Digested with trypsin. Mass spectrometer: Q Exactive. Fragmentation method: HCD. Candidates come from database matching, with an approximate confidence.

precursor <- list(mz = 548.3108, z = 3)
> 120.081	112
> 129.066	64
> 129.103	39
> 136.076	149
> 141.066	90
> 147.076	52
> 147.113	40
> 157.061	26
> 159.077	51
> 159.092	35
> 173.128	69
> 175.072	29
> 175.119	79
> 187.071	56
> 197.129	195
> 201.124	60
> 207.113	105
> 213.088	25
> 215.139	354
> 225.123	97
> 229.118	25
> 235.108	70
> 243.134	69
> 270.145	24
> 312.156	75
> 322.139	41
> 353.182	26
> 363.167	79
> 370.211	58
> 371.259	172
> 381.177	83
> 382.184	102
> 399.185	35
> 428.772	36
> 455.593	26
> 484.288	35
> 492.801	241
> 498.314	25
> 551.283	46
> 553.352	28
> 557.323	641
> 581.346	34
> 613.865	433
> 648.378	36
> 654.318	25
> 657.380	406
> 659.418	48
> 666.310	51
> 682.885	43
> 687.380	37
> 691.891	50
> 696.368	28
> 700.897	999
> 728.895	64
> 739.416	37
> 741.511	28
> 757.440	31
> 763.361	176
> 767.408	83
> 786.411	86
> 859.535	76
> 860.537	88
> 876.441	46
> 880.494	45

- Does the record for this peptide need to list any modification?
  No.

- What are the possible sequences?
  * ELSSLEQDLLALRR (0.99)

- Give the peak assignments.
  700.897 [y12^2+], 557.323 [y9^2+], 613.865 [y10^2+], 657.380 [y11^2+], 215.139 [a2], 492.801 [y8^2+], 371.259 [y6^2+], 225.123 [b2-H2O], 175.119 [y1], 312.156 [b3-H2O], 243.134 [b2], 173.128 [int LS-CO], 201.124 [int LS], 147.076 [int SS-CO], 691.891 [y12-H2O^2+], 648.378 [y11-H2O^2+], 428.772 [y7^2+], 399.185 [b4-H2O], 484.288 [y8-NH3^2+], 757.440 [y13^2+], 175.072 [int SS], 741.511 [y6], 157.061 [int SS-H2O], 229.118 [int DL], 498.314 [y4-NH3]